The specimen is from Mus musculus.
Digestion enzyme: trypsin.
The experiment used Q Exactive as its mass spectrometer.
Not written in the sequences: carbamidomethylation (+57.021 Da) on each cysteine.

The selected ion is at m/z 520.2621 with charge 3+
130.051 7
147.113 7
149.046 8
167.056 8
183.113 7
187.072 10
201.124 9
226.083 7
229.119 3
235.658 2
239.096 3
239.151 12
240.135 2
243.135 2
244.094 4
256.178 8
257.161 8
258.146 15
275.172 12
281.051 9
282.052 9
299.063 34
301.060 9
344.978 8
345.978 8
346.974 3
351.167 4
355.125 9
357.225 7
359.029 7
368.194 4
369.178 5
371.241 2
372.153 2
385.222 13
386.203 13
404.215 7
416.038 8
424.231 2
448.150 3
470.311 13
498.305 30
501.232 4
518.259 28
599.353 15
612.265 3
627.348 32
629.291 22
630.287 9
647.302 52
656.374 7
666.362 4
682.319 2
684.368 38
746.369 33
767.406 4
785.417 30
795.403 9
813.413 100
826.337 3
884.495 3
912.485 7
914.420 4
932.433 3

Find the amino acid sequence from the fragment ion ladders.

For precursor m/z 520.2621 and charge 3+: neutral mass 1557.764 Da.

y ions: C-terminus first, starting mass water plus a proton (19.018):
y1 147.113: +128.095 = K
y2 275.172: +128.059 = Q
y3 404.215: +129.043 = E
y4 518.259: +114.044 = N
y5 647.302: +129.043 = E
y6 746.369: +99.067 = V
y ion 932.433: +186.064 = possibly W, or A + D, or E + G
MH+ exceeds the last y ion by 626.34, corresponding to a gap (residues unknown)

b-ion series, N-terminus onward, starting at 1.007 (a proton):
b2 256.178: +255.171 = possibly R + V
b3 385.222: +129.044 = E
b4 498.305: +113.083 = L/I
b5 627.348: +129.043 = E
b6 684.368: +57.020 = G
b7 813.413: +129.045 = E
b8 912.485: +99.072 = V

From these steps alone: [255.171 Da]ELEGEVENEQK. Any L could be I.

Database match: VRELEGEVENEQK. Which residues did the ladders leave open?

The gap of 255.171 is VR, calculated 255.170.
Peptide mass: 1557.763 Da (calculated).

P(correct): 99%
Annotated peaks:
| m/z | ion |
|---|---|
| 147.113 | y1 +K |
| 275.172 | y2 +Q |
| 404.215 | y3 +E |
| 518.259 | y4 +N |
| 647.302 | y5 +E |
| 746.369 | y6 +V |
| 932.433 | y8 +GE |
| 256.178 | b2 +VR |
| 385.222 | b3 +E |
| 498.305 | b4 +L |
| 627.348 | b5 +E |
| 684.368 | b6 +G |
| 813.413 | b7 +E |
| 912.485 | b8 +V |
| 257.161 | y2-H2O |
| 258.146 | y2-NH3 |
| 386.203 | y3-H2O |
| 501.232 | y4-NH3 |
| 629.291 | y5-H2O |
| 914.420 | y8-H2O |
| 239.151 | b2-NH3 |
| 368.194 | b3-NH3 |
| 666.362 | b6-H2O |
| 795.403 | b7-H2O |
| 357.225 | a3 |
| 470.311 | a4 |
| 599.353 | a5 |
| 656.374 | a6 |
| 785.417 | a7 |
| 187.072 | EG internal |
| 201.124 | EV-CO internal |
| 226.083 | EN-H2O internal |
| 229.119 | EV internal |
| 243.135 | EL internal |
| 244.094 | EN internal |
| 372.153 | NEQ internal |